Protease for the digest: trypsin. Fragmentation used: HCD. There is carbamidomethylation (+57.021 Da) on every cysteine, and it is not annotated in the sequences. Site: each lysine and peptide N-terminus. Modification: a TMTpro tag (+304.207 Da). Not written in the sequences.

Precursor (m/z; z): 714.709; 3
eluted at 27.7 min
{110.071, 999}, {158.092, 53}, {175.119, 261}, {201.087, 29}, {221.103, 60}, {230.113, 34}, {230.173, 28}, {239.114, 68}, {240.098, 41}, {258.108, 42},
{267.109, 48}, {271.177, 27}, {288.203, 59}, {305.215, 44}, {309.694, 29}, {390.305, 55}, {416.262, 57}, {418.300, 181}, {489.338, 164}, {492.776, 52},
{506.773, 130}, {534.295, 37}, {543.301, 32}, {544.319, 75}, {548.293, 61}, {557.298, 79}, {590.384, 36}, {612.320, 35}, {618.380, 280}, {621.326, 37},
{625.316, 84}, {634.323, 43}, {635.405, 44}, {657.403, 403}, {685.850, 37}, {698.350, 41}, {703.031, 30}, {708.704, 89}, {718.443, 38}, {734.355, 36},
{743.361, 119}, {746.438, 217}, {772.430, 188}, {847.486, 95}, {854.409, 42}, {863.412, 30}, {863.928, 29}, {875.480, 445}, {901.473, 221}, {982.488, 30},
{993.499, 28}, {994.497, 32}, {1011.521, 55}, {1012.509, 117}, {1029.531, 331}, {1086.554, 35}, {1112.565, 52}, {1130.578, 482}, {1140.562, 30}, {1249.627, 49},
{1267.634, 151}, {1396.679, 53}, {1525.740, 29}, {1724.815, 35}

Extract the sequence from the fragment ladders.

In neutral form, the 3+ precursor at m/z 714.709 has a mass of 2141.105 Da.

y series, C-terminal residue first, counted from water plus a proton (19.018):
y1 175.119: +156.101 = R
y2 288.203: +113.084 = L/I
y3 416.262: +128.059 = Q
y4 544.319: +128.057 = Q
y5 657.403: +113.084 = L/I
y6 772.430: +115.027 = D
y7 901.473: +129.043 = E
y8 1029.531: +128.058 = Q
y9 1130.578: +101.047 = T
y10 1267.634: +137.056 = H
y11 1396.679: +129.045 = E
y? 1724.815: +328.136 = a gap, not read here
Remainder from the last y ion to MH+: 417.30 = L/I with the terminal +304.21

b series, read from the N-terminus, beginning at a proton (1.007):
b1 418.300: +417.293 = L/I with the terminal +304.21
b2 489.338: +71.038 = A
b3 618.380: +129.042 = E
b4 746.438: +128.058 = Q
b5 875.480: +129.042 = E

Answer: the peptide is IAEQEHTQEDLQQLR, with calculated mass 2141.104 Da. The ladders do not distinguish L from I.

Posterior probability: 99%
Marked peaks:
- immonium H, 110.071
- y1-NH3, 158.092
- y1, 175.119
- internal AE, 201.087
- internal HT-H2O, 221.103
- internal TQ, 230.113
- internal HT, 239.114
- internal EQ-H2O, 240.098
- internal EQ, 258.108
- internal EH, 267.109
- y2-NH3, 271.177
- y2, 288.203
- cleaved tag, 305.215
- a1, 390.305
- y3, 416.262
- b1, 418.300
- b2, 489.338
- b6^2, 506.773
- y4, 544.319
- b7-H2O^2, 548.293
- b7^2, 557.298
- a3, 590.384
- b8-H2O^2, 612.320
- b3, 618.380
- b8^2, 621.326
- y10-H2O^2, 625.316
- y10^2, 634.323
- y5, 657.403
- b9^2, 685.850
- p-H2O^3, 708.704
- a4, 718.443
- b10-H2O^2, 734.355
- b10^2, 743.361
- b4, 746.438
- y6, 772.430
- a5, 847.486
- y14-NH3^2, 854.409
- b12^2, 863.928
- b5, 875.480
- y7, 901.473
- y8-H2O, 1011.521
- y8-NH3, 1012.509
- y8, 1029.531
- y9-H2O, 1112.565
- y9, 1130.578
- y10-H2O, 1249.627
- y10, 1267.634
- y11, 1396.679
- y14, 1724.815